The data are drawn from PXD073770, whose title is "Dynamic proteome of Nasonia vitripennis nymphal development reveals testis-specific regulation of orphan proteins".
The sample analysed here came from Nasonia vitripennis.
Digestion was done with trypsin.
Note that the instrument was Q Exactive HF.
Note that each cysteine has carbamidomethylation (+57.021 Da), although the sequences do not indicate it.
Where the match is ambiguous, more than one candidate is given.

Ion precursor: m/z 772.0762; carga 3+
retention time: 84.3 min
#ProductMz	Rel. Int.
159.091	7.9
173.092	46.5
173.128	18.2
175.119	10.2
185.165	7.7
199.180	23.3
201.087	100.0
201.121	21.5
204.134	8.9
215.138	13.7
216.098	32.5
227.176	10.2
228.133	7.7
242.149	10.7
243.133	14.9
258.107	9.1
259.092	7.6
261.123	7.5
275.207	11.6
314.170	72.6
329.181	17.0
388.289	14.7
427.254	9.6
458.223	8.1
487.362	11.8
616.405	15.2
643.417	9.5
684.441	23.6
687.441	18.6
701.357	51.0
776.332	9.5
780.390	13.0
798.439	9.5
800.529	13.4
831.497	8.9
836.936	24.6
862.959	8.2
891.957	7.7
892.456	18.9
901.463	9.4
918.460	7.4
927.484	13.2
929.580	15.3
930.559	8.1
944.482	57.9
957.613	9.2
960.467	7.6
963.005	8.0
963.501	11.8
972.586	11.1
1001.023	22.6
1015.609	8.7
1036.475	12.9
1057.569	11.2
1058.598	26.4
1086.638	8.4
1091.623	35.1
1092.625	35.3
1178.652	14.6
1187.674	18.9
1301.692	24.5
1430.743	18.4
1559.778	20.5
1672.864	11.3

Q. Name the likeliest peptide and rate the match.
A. AELLSQLEENEEELAEVLKK
Posterior probability: 99%

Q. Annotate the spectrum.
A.
- a2, 173.09
- internal LL-28, 199.18
- b2, 201.09
- internal EL-28, 215.14
- internal SQ, 216.10
- internal LL, 227.18
- internal QL, 242.15
- internal EL, 243.13
- internal EE, 259.09
- y2, 275.21
- b3, 314.17
- internal LSQ, 329.18
- y3, 388.29
- b4, 427.25
- internal SQLE, 458.22
- y4, 487.36
- y5, 616.41
- y6, 687.44
- y13^2, 780.39
- y7, 800.53
- y14^2, 836.94
- y15-18^2, 891.96
- y15-17^2, 892.46
- y8, 929.58
- y16^2, 944.48
- y17^2, 1001.02
- y18^2, 1057.57
- y9, 1058.60
- y10, 1187.67
- y11, 1301.69
- y12, 1430.74
- y13, 1559.78
- y14, 1672.86

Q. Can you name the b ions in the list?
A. b2, b3 and b4.

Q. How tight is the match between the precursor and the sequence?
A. From the calculated m/z, 772.0723, an error of +5.0 ppm follows.

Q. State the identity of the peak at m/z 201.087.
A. The peak at m/z 201.087 comes from b2, that is, the first 2 residues (AE), charge 1+.

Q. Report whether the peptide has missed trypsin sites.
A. Missed cleavage count: 1; located after K19.